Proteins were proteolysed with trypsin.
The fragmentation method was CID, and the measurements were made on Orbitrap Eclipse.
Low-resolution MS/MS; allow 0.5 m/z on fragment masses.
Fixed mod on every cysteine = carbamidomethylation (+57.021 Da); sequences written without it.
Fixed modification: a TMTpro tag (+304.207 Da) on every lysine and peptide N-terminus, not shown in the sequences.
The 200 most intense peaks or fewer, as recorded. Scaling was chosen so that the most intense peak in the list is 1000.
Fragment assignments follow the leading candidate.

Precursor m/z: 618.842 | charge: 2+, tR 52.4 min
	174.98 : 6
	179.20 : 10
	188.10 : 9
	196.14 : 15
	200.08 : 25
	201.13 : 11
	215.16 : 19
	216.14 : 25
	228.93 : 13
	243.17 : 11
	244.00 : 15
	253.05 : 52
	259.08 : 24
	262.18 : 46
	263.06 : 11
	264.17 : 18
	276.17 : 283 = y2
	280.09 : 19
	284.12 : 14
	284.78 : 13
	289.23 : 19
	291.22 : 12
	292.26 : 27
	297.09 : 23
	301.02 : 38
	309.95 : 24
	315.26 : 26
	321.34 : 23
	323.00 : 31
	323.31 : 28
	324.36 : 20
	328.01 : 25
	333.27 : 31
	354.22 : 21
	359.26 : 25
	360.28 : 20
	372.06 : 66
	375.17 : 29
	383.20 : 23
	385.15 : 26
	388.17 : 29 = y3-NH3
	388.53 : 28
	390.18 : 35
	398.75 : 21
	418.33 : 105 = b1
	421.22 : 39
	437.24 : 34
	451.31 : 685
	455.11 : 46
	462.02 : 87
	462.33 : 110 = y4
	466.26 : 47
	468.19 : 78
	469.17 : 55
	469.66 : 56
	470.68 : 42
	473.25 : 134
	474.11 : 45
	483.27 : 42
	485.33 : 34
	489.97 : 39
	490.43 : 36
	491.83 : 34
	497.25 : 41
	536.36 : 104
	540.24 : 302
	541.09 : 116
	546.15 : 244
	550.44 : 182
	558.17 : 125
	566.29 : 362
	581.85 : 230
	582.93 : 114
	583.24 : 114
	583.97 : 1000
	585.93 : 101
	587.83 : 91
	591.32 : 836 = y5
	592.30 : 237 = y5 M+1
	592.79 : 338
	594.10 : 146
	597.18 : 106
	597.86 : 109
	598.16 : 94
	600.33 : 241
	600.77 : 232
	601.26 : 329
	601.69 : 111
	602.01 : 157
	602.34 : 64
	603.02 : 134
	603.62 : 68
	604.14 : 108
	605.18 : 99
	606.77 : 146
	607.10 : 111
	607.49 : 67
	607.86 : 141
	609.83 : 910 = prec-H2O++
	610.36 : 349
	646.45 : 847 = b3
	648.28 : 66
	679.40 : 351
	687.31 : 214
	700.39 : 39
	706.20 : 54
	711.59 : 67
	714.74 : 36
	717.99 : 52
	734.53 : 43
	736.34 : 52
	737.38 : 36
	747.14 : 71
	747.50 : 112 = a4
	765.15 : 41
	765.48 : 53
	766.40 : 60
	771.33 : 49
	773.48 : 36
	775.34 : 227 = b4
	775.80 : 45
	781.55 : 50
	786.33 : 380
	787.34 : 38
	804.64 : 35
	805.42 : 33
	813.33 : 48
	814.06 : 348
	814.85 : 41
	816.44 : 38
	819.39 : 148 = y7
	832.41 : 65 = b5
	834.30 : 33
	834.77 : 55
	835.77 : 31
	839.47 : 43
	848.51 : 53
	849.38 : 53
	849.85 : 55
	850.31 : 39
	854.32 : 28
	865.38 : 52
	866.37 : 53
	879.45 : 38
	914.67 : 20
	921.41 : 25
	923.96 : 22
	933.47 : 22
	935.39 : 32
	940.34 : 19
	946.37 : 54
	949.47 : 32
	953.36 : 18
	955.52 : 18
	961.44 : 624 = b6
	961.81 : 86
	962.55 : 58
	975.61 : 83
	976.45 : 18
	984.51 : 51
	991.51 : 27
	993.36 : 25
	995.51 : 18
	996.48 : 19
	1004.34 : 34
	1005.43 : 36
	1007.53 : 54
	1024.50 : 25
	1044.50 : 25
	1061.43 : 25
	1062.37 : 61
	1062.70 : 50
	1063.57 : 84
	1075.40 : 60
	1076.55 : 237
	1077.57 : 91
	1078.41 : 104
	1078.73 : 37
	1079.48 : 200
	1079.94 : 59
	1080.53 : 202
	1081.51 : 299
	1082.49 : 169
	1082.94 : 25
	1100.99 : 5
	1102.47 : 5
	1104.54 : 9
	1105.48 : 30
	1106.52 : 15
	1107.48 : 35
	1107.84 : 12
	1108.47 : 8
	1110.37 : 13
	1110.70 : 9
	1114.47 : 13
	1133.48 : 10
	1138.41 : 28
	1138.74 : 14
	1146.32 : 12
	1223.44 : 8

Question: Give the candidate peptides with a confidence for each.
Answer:
1. LIDEGETR: 0.99

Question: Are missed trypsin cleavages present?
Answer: Zero.

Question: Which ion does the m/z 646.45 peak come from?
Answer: The peak at m/z 646.45 is the ion b3, which here means the first 3 residues (LID), charge 1+.

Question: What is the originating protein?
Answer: 5'-deoxynucleotidase (KY5_3241, A0A291Q990), residues 201 to 208.

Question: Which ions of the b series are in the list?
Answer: b1, b3, b4, b5 and b6.